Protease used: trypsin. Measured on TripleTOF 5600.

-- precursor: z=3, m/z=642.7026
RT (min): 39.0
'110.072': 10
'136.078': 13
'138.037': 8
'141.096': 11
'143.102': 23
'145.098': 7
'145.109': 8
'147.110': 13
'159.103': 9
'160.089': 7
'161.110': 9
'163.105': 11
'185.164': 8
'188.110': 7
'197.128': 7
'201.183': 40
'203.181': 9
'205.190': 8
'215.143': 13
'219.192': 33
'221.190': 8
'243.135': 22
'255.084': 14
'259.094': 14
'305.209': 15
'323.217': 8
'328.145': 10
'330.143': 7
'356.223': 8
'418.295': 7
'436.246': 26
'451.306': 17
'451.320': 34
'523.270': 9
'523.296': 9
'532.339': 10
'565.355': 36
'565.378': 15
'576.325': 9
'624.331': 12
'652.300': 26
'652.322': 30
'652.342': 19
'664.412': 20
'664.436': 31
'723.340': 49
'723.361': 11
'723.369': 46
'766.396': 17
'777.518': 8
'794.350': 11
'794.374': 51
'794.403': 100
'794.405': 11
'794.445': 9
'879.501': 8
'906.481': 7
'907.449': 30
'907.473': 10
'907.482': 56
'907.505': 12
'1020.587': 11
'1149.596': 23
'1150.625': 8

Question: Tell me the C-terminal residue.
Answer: K, that is, lysine.

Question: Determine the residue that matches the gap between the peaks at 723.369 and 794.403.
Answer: Spacing 71.034 -> alanine (A), residue mass 71.037.

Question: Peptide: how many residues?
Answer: 12 residues in total.

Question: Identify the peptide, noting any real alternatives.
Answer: (+304.21)-MSEAAILEIVNK(+304.21) (confident)

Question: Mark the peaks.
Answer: 436.246 = b1, 451.320 = y1, 565.355 = y2, 624.331 = a3, 652.322 = b3, 664.436 = y3, 723.369 = b4, 777.518 = y4, 794.403 = b5, 907.482 = b6, 1020.587 = b7, 1149.596 = b8

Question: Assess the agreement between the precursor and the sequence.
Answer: Against the calculated m/z of 642.7112, the error is -13.3 ppm.

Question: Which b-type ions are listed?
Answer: b1, b3, b4, b5, b6, b7 and b8.

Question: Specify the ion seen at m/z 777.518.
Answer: m/z 777.518 is assigned as y4, that is, the last 4 residues (IVNK), charge 1+.

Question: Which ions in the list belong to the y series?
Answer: y1, y2, y3 and y4.